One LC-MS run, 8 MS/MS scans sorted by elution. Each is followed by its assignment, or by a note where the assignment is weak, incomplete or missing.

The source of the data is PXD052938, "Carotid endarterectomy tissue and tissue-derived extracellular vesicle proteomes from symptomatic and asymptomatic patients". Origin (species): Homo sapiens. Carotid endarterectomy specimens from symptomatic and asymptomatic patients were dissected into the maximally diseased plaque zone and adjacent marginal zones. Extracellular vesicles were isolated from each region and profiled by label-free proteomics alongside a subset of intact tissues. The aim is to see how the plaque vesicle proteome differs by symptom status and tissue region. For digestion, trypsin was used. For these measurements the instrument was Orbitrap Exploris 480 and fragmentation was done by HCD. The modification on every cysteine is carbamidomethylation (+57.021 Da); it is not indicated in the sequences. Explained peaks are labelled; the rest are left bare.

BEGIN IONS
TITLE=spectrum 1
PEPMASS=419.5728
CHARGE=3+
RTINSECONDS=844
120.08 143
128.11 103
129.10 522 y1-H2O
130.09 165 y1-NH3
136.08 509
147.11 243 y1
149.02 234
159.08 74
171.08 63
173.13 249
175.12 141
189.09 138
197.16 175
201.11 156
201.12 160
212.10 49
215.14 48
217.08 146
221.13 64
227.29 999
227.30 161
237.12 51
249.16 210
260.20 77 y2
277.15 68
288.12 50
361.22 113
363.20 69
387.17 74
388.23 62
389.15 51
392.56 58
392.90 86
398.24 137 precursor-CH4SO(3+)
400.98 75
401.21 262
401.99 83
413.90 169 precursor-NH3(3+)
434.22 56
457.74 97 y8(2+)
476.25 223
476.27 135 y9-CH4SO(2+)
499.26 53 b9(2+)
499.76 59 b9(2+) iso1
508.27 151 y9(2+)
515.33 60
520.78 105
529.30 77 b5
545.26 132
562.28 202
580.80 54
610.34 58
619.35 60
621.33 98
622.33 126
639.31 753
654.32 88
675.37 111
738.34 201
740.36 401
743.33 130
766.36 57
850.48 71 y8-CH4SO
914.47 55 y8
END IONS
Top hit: KITGEIM[+15.9949]HALK (probable)
Modifications: oxidation on M7
Formula: C55H97N15O16S

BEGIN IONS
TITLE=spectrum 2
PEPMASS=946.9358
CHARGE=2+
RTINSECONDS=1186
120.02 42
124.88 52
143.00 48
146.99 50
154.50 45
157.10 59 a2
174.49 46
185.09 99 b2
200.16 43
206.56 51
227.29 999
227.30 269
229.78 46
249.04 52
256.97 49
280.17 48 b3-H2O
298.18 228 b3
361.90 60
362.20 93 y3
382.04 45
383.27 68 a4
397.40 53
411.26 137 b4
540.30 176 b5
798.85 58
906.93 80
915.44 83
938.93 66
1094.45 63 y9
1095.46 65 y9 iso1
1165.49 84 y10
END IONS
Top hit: SPLIESTANM[+15.9949]DNNQSQK (probable)
Modifications: oxidation on M10
Formula: C75H125N23O32S

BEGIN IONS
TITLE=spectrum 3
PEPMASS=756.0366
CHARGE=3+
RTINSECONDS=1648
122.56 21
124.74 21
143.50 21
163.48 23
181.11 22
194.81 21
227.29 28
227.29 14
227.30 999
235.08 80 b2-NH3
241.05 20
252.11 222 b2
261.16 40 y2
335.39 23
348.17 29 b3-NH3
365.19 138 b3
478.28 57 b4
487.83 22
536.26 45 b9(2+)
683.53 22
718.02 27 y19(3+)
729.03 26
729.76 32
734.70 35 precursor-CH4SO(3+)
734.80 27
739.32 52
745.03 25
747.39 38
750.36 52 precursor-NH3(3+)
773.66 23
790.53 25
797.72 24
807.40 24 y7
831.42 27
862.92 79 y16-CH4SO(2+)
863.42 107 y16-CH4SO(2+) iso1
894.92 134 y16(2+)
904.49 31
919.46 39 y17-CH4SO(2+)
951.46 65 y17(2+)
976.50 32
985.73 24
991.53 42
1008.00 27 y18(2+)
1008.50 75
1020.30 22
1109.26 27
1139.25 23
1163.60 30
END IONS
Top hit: NHILPPM[+15.9949]DHSTISLQM[+15.9949]GTNK (probable)
Modifications: oxidation on M7 and oxidation on M16
Formula: C95H156N28O32S2

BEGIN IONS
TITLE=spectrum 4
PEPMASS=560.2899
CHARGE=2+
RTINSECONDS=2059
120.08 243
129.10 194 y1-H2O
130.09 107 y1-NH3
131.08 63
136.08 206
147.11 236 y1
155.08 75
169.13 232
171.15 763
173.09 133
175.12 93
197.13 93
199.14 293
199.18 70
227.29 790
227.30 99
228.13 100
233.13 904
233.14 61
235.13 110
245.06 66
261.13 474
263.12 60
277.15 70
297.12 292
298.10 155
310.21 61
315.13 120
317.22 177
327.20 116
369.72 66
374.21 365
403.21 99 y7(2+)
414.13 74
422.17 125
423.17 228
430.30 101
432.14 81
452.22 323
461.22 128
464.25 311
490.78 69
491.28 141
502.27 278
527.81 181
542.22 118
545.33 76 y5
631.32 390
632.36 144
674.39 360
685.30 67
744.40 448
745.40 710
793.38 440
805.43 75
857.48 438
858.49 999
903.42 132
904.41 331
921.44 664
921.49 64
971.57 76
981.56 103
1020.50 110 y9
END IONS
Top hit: VTNMEVALDK (favoured)
Probable co-eluting peptide: M[+15.9949]ILLEVNNR (2+), giving 175.12 [y1]; 261.13 [b2]; 374.21 [b3]; 502.27 [y4]; 631.32 [y5]; 744.40 [y6]; 857.48 [y7]

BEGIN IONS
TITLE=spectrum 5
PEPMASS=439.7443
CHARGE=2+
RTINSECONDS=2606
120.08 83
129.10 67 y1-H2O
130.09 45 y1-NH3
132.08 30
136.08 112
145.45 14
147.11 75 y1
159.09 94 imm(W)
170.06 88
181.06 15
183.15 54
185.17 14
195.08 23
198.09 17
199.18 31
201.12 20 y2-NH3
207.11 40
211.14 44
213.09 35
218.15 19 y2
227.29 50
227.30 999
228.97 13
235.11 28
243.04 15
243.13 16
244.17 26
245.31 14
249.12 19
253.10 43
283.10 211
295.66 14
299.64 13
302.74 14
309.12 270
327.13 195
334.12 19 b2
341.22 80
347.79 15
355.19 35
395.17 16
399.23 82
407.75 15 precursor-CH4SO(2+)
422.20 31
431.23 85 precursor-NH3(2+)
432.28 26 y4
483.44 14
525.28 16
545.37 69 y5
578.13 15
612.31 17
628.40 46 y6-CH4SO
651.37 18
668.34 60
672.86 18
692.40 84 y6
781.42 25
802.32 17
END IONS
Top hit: WM[+15.9949]LTLAK (probable)
Modifications: oxidation on M2
Formula: C41H67N9O10S

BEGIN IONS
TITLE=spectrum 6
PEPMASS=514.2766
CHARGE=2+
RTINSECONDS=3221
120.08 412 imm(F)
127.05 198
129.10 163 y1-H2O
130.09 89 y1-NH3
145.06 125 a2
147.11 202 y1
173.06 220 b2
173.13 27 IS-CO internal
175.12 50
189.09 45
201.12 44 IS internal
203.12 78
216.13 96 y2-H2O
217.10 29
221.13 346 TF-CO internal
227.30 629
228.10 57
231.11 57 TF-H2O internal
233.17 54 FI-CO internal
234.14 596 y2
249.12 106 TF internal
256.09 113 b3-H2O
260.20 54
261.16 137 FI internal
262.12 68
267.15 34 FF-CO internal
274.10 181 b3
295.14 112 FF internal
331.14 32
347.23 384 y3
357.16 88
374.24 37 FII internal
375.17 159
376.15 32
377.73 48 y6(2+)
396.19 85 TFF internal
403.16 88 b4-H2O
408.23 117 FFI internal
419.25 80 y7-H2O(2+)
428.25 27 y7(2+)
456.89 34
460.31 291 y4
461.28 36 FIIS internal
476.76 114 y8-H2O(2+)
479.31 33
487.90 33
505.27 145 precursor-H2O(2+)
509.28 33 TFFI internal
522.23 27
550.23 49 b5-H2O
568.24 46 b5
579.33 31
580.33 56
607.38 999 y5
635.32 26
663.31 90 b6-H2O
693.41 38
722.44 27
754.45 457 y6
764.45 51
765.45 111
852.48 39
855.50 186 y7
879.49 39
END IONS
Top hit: GDTFFIISK (secure)
Modifications: none
Formula: C49H74N10O14

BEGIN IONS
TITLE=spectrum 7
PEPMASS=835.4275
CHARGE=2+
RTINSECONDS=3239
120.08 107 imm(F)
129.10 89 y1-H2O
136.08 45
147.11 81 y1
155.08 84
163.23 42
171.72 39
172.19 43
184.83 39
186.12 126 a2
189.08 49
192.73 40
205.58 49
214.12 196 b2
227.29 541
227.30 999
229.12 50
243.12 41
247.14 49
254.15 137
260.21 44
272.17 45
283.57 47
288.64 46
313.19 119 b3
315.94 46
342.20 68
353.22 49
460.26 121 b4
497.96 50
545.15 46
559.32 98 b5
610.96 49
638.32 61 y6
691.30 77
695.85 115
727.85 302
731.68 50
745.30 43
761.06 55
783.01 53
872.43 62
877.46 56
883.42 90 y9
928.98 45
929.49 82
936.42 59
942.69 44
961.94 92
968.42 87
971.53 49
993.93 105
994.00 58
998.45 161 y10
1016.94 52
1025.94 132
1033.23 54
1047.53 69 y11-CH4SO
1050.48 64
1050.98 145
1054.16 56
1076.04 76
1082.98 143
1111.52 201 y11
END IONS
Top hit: NVVFVLDSSASM[+15.9949]VGTK (secure)
Modifications: oxidation on M12
Formula: C72H120N18O25S

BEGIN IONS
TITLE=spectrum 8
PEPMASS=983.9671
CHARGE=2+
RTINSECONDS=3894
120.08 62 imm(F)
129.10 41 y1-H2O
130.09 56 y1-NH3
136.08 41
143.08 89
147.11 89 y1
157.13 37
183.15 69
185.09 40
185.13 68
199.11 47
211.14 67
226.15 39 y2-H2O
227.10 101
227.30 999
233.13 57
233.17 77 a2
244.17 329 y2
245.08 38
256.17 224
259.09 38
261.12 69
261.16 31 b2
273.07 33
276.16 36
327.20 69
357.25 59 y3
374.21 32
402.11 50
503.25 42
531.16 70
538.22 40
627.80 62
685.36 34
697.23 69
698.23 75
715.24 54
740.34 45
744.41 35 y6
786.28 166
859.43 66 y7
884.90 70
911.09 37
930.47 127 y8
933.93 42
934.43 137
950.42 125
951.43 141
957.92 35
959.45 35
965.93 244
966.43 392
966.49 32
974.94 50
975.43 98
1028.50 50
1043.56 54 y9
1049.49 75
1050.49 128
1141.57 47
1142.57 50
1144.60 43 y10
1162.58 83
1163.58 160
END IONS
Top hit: FLDGNEM[+15.9949]TLADCNLLPK (secure)
Modifications: oxidation on M7
Formula: C84H135N21O29S2